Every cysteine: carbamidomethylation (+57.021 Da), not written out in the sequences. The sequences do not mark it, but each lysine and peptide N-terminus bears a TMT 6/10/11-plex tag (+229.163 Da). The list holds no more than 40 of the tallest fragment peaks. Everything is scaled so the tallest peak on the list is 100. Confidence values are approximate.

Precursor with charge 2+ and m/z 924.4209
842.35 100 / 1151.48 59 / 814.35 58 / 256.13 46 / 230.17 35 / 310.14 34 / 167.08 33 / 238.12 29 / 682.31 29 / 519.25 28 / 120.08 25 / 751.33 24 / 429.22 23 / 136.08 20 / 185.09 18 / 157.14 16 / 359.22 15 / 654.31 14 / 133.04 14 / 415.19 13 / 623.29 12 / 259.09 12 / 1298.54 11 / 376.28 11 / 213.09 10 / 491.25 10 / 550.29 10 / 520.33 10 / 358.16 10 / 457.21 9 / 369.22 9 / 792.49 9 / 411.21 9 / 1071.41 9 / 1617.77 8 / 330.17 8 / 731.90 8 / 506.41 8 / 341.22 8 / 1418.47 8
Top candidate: ECYCPPDFPSALY
How sure: confident, 99%
Modified residues: only the fixed ones; Monoisotopic mass: 1846.8109 Da; Precursor mass error: +8.8 ppm; Bond coverage: 6 of 12; Termini: one end was not made by the enzyme; Order taken from the database: P5-D7, P9-Y13
What each peak is:
  842.35 b4
  1151.48 b7
  814.35 a4
  256.13 int(PSA)
  230.17 whole tag
  310.14 int(PPD)
  238.12 int(PSA-H2O)
  682.31 b3
  519.25 b2
  120.08 Imm-F
  136.08 Imm-Y
  359.22 b1
  654.31 a3
  133.04 Imm-C(cam)
  1298.54 b8
  491.25 a2
  550.29 y5
  457.21 int(PPDF)
  369.22 int(PSAL)

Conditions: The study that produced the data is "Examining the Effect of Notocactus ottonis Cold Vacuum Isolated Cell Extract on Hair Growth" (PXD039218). Sample details: organism: Mus musculus; material: skin; treatment: vehicle (propylene glycol, ethanol, water); time: 1 week; fraction: 4. Proteolysis: trypsin. The instrument was Q Exactive, and the fragmentation method was HCD.